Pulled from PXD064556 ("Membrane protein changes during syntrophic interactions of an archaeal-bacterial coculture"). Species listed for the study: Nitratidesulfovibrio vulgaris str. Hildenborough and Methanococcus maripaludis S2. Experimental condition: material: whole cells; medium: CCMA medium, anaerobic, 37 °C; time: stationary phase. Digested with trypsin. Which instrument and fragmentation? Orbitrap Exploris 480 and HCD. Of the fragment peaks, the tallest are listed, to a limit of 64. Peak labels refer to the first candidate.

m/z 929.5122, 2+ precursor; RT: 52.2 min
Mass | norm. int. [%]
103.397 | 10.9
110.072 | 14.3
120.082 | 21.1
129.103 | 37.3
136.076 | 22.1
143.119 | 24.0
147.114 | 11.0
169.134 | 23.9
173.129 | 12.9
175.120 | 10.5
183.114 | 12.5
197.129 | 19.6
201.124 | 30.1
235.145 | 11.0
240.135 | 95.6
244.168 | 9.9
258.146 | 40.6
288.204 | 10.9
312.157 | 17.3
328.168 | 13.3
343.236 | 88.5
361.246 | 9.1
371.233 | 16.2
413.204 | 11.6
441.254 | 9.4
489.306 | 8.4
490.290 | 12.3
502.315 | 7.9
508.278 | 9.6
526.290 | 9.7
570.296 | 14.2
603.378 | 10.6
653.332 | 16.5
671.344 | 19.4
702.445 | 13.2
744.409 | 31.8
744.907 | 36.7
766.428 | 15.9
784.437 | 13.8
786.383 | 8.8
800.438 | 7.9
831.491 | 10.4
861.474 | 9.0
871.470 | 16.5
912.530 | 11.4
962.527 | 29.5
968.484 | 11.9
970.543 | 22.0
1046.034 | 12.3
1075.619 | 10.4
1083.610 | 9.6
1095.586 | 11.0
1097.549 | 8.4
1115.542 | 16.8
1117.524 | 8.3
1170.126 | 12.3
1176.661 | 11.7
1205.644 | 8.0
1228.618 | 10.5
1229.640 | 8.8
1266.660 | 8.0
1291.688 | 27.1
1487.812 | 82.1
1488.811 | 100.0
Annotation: 147.114 -> y1 +K, 702.445 -> y6, 831.491 -> y7 +E, 962.527 -> y8 +M, 1075.619 -> y9 +I, 1176.661 -> y10 +T, 1291.688 -> y11 +D, 1487.812 -> y13 +PV, 744.409 -> y13^2, 201.124 -> b2 +VT, 258.146 -> b3 +G, 371.233 -> b4 +I, 129.103 -> y1-H2O, 871.470 -> y16-NH3^2, 183.114 -> b2-H2O, 240.135 -> b3-H2O, 173.129 -> a2, 343.236 -> a4, 312.157 -> internal PVD, 413.204 -> internal PVDT, 526.290 -> internal PVDTI, 744.907 -> y13^2 13C, 1488.811 -> y13 13C
Rank 1: VTGIPVDTIMETVELIK [0.90]
Precursor error: -3.8 ppm
Intensity explained: 59%
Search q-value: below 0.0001
Residues whose order the peaks leave open: V1-T2, P5-V6, T12-I16
Likely co-fragmented peptide: KAMLQDIAVLTGGQVVSEDMGIKLENISVADLGTAK (4+, m/z 929.50): 489.306 -> y5, 800.438 -> b7, 861.474 -> y9, 970.543 -> b9